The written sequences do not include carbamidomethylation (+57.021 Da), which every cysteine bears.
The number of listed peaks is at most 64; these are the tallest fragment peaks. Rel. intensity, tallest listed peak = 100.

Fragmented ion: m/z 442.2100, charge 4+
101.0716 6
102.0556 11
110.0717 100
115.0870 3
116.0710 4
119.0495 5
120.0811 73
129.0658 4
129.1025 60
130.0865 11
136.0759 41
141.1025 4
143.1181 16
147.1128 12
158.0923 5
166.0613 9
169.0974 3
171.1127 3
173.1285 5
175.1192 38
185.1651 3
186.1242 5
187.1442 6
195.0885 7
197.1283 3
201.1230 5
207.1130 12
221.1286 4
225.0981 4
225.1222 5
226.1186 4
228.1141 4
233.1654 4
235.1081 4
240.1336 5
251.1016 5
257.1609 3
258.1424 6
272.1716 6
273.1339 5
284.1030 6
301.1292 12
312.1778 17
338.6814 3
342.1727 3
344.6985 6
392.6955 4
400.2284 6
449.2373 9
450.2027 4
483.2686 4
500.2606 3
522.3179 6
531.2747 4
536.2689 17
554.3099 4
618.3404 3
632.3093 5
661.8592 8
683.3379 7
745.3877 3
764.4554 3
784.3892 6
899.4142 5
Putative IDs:
  YHGKFSFDTFSHHR: 99%
Matched intensity: 57%
From protein: Aldehyde dehydrogenase family 3 member B1 (ALDH3B1, P43353)
Location: 413-426
Precursor neutral mass: 1764.811 Da
Stretches of unproven order: Y1-H2, G3-F7
What each peak is: 175.1192 = y1, 312.1778 = y2, 449.2373 = y3, 225.1222 = y3^2+, 536.2689 = y4, 683.3379 = y5, 342.1727 = y5^2+, 784.3892 = y6, 392.6955 = y6^2+, 899.4142 = y7, 301.1292 = b2, 158.0923 = y1-NH3, 273.1339 = a2, 186.1242 = GK internal, 195.0885 = HG internal, 207.1130 = FS-CO internal, 225.0981 = SH internal, 235.1081 = FS internal, 110.0717 = H immonium, 120.0811 = F immonium, 136.0759 = Y immonium

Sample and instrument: The sample originates from Homo sapiens. Conditions of this sample: material: primary fibroblasts; treatment: untreated control; extract: cytoplasmic fraction; method: LC-MS/MS data-dependent, Q Exactive, label-free. Proteolytic enzyme: trypsin. Fragmentation was done with HCD.